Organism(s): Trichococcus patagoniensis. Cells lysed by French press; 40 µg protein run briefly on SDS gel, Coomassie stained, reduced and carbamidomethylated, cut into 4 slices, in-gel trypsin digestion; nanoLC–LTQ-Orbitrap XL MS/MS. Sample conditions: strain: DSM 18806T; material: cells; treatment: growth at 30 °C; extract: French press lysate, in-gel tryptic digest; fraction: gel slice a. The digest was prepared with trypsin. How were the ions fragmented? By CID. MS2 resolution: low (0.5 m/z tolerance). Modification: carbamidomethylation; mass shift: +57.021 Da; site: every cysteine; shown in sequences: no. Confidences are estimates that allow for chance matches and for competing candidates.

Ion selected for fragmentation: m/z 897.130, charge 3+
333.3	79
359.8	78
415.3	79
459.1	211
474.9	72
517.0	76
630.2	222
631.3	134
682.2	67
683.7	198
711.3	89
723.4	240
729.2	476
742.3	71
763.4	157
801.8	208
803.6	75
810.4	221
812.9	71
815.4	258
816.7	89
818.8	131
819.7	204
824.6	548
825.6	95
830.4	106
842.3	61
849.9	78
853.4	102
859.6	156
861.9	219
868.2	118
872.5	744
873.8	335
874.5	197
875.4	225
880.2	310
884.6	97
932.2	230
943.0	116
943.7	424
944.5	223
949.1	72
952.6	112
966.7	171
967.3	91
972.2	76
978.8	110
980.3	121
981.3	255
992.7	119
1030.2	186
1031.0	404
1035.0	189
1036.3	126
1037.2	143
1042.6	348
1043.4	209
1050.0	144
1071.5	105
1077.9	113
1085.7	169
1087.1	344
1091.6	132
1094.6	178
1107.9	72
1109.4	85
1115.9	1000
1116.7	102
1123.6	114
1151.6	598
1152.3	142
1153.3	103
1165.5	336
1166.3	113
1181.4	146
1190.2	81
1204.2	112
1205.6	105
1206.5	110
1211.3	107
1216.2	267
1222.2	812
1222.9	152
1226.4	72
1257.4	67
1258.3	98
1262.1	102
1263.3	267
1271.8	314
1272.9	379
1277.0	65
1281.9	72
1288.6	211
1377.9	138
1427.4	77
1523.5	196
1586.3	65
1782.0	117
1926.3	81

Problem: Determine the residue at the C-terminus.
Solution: Lysine, K.

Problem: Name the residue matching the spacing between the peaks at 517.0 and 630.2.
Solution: Spacing 113.2 -> leucine or isoleucine (L/I), residue mass 113.1.

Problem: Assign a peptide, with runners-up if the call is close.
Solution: VFIVCDDGM[Oxidation]VKFGYVDVVIEQLK (0.99)

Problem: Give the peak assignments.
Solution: 459.1 (b4), 517.0 (y4), 630.2 (y5), 711.3 (y6-H2O), 729.2 (y6), 815.4 (b14-H2O^2 or y21^3), 818.8 (y14^2), 824.6 (b14^2), 873.8 (b15^2), 943.7 (y8), 944.5 (y8 iso1), 978.8 (y17^2), 981.3 (b17^2), 1031.0 (b18^2), 1036.3 (y18^2 or b9-NH3), 1042.6 (y9), 1043.4 (y9 iso1), 1077.9 (b19-H2O^2), 1087.1 (b19^2), 1115.9 (y19^2), 1151.6 (b20^2), 1165.5 (y20^2), 1205.6 (y10), 1206.5 (b21-H2O^2), 1222.2 (y21^2), 1263.3 (b22-H2O^2), 1271.8 (b22^2), 1427.4 (b12)

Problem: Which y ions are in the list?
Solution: y4, y5, y6, y8, y9, y10, y14, y17, y19, y20 and y21.

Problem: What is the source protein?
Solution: Aldehyde-alcohol dehydrogenase (C8U37_1337, A0A2T5I843), residues 489 to 511.

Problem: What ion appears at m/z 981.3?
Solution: m/z 981.3 is labelled b17^2, which refers to the first 17 residues (VFIVCDDGMVKFGYVDV), charge 2+.

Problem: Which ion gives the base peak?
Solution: m/z 1115.9 is labelled y19^2, which refers to the last 19 residues (CDDGMVKFGYVDVVIEQLK), charge 2+.